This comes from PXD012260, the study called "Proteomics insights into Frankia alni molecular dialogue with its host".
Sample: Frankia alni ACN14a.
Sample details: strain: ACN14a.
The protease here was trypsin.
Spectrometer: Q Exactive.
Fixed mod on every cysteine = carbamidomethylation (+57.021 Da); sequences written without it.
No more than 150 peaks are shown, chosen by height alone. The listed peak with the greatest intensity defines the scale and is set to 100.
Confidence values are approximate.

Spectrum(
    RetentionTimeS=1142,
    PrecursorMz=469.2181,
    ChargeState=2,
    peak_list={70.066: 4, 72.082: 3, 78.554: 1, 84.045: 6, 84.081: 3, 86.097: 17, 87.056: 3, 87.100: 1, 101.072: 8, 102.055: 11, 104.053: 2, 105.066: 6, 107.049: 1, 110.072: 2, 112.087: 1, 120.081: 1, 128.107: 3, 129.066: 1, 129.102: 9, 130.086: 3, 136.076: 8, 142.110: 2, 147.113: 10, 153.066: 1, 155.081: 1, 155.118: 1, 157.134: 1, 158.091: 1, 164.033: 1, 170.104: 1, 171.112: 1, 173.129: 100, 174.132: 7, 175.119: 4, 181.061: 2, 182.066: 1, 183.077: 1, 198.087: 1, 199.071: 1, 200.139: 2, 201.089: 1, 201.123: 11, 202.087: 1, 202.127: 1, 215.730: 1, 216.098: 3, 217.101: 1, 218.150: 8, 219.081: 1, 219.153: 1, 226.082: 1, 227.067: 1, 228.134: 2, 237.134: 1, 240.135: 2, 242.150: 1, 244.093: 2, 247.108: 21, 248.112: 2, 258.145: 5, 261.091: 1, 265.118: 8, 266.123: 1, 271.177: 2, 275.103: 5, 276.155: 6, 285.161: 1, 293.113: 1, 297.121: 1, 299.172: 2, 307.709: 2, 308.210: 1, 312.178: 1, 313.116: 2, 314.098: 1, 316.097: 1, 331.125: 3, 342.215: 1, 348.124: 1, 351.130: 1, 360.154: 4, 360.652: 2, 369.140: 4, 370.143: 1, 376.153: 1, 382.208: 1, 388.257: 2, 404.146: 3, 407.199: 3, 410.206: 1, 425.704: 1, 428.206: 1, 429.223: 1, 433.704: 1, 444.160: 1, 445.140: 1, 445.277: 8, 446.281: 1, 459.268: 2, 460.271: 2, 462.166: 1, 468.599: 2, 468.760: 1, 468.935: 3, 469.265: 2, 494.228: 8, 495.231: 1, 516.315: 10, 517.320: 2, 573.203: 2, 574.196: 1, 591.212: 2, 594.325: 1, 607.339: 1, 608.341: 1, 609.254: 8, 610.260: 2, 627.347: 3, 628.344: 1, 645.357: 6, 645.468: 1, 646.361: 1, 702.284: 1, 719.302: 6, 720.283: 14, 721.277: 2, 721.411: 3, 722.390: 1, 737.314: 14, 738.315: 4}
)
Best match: SIQDSMEK [99%]
Calculated mass: 936.4222 Da; Error: -0.6 ppm; Share of listed intensity explained: 60%; Measured neutral mass: 936.422 Da; Residues the ladder does not order: none
Fragment ions:
84.045: Imm-E-18
84.081: Imm-K-17
86.097: Imm-L/I
87.100: Imm-L/I M+1
101.072: Imm-Q
102.055: Imm-E
104.053: Imm-M
129.102: y1-18
130.086: y1-17
147.113: y1
173.129: a2
174.132: a2 M+1
201.123: b2
202.127: b2 M+1
216.098: QD-28 internal
217.101: QD-28 internal M+1
219.081: SM internal
242.150: IQ internal
244.093: QD internal
258.145: y2-18
261.091: ME internal
276.155: y2
313.116: QDS-18 internal
331.125: QDS internal
348.124: SME internal
360.154: y6-18^2
407.199: y3
425.704: y7^2
462.166: QDSM internal
494.228: y4
495.231: y4 M+1
609.254: y5
610.260: y5 M+1
719.302: y6-18
720.283: y6-17
737.314: y6
738.315: y6 M+1